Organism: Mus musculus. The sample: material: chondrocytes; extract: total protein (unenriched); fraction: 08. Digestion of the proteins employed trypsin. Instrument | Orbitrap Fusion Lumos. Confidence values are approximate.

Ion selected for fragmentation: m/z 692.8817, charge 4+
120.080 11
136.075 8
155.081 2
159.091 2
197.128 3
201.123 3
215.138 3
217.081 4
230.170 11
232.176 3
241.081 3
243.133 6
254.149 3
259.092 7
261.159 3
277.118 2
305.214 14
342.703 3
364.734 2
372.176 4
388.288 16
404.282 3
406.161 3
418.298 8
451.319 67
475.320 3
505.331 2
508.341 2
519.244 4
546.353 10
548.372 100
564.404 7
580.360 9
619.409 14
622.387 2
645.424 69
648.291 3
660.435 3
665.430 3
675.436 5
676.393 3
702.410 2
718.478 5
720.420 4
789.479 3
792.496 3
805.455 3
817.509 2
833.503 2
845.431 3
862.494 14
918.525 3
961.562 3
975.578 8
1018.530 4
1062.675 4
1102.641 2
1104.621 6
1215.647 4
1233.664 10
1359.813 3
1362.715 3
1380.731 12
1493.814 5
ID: TDVNK[+304.2071]IEEFLEEVLC[+57.0215]PPK[+304.2071]
How sure: 0.99
Chemical formula: C112[13C]14H204N24[15N]4O38S
Mass error: +0.5 ppm
Share of listed intensity explained: 70%
From protein: Chloride intracellular channel protein 4 (Clic4, Q9QYB1)
Organism: Mus musculus
Neutral mass: 2767.498 Da
Stretches of unproven order: T1-D2, V3-K5, E11-L14
Peak annotations: {"immonium F": 120.080, "IE-CO internal": 215.138, "b2+": 217.081, "EE-H2O internal": 241.081, "IE internal": 243.133, "EE internal": 259.092, "FL internal": 261.159, "EF internal": 277.118, "tag ion": 305.214, "IEE internal": 372.176, "EEF internal": 406.161, "y1+": 451.319, "IEEF internal": 519.244, "y2+": 548.372, "y3+": 645.424, "NK[+304.2071]I internal": 660.435, "K[+304.2071]IE internal": 675.436, "NK[+304.2071]IE internal": 789.479, "y4+": 805.455, "b5+": 862.494, "b6+": 975.578, "b7+": 1104.621, "b8-H2O+": 1215.647, "b8+": 1233.664, "b9-H2O+": 1362.715, "b9+": 1380.731, "b10+": 1493.814}